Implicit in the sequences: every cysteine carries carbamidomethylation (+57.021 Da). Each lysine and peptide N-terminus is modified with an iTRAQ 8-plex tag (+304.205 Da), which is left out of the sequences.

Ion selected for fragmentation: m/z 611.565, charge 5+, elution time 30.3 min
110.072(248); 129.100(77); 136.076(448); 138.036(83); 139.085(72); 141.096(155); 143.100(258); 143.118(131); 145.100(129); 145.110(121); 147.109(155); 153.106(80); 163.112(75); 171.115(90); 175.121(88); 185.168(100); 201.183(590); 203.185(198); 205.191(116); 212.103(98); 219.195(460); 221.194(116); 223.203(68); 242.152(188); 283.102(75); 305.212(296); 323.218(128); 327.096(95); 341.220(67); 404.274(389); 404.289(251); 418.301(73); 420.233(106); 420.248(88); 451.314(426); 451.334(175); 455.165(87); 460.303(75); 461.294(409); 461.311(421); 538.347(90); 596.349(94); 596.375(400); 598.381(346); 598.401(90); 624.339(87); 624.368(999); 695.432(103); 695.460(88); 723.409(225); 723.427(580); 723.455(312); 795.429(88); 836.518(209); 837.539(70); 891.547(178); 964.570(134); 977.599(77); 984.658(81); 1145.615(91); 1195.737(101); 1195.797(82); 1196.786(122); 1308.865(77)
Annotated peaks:
* 136.08 = immonium Y
* 305.21 = intact tag
* 404.27 = b(1)
* 451.31 = y(1)
* 461.29 = b(2)
* 596.38 = a(3)
* 598.38 = y(5)^2+
* 624.37 = b(3)
* 695.43 = a(4)
* 695.46 = y(7)-H2O^2+
* 723.43 = b(4)
* 836.52 = b(5)
* 964.57 = b(6)
* 984.66 = y(3)
* 1195.74 = y(5)
* 1308.87 = y(6)
Call: VGYVIQGNNGVAGIVLPNTKK (very strong, 99%)
Modified residues: only the fixed ones; Theoretical neutral mass: 3052.8165 Da; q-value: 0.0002; Source protein: Cupin type-1 domain-containing protein (Ahy_A03g010686, A0A445DN63); Protein positions: 116-136

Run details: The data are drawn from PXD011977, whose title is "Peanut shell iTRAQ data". organism=Arachis hypogaea. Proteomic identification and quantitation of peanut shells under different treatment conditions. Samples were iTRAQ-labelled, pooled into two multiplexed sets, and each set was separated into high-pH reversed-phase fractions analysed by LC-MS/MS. Conditions of this sample: run type: fraction series; material: shell; extract: high-pH reversed-phase peptide fraction; itraq channels: mixed treatment conditions. Digestion enzyme: trypsin. The experiment used TripleTOF 5600 as its mass spectrometer.